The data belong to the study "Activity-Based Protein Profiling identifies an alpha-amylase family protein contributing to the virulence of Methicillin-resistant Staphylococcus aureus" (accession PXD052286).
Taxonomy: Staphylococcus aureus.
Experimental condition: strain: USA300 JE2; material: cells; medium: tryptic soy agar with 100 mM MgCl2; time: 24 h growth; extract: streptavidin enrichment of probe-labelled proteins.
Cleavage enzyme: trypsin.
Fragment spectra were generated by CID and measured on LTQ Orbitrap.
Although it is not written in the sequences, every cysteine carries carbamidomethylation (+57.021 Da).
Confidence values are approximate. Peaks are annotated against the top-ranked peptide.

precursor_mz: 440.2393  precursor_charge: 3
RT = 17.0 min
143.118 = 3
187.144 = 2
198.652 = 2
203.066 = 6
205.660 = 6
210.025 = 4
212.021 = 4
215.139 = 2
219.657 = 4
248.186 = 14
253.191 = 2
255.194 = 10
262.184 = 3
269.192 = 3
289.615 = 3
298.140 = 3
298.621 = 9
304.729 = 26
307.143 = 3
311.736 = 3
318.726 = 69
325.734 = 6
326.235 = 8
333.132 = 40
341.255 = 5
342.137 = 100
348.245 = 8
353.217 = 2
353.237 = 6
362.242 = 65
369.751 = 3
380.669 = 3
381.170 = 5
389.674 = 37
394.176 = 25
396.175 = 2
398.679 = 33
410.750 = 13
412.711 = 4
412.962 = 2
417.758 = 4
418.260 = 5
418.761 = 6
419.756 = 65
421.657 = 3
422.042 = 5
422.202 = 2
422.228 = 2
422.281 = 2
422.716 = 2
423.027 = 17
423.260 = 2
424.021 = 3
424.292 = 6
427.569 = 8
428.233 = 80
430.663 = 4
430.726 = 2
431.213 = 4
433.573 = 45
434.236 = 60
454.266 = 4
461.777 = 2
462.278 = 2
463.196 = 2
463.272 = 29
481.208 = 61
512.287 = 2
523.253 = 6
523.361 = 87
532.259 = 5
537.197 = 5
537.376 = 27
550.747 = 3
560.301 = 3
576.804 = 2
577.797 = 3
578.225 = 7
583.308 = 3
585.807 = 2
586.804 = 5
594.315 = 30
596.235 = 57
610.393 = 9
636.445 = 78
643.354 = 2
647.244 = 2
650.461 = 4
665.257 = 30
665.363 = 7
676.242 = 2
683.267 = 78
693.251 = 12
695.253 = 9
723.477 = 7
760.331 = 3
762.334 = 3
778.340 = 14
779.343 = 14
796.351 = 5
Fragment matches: 307.143 = y2, 394.176 = y3, 481.208 = y4, 596.235 = y5, 298.621 = y5(2+), 683.267 = y6, 342.137 = y6(2+), 796.351 = y7, 398.679 = y7(2+), 523.361 = b5, 262.184 = b5(2+), 636.445 = b6, 318.726 = b6(2+), 723.477 = b7, 362.242 = b7(2+), 419.756 = b8(2+), 463.272 = b9(2+), 586.804 = b11(2+), 463.196 = y4-H2O, 578.225 = y5-H2O, 289.615 = y5-H2O(2+), 665.257 = y6-H2O, 333.132 = y6-H2O(2+), 778.340 = y7-H2O, 389.674 = y7-H2O(2+), 353.237 = b7-H2O(2+), 410.750 = b8-H2O(2+), 454.266 = b9-H2O(2+), 577.797 = b11-H2O(2+), 434.236 = p-H2O(3+), 203.066 = internal SD
Putative IDs: {"LKAPILSDSSCK": "99%"}
PTMs: only the fixed ones
Formula: C56H99N15O19S
Theoretical neutral mass: 1317.6962 Da
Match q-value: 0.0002
Neutral mass: 1317.696 Da
Peptide ends: one end was not made by the enzyme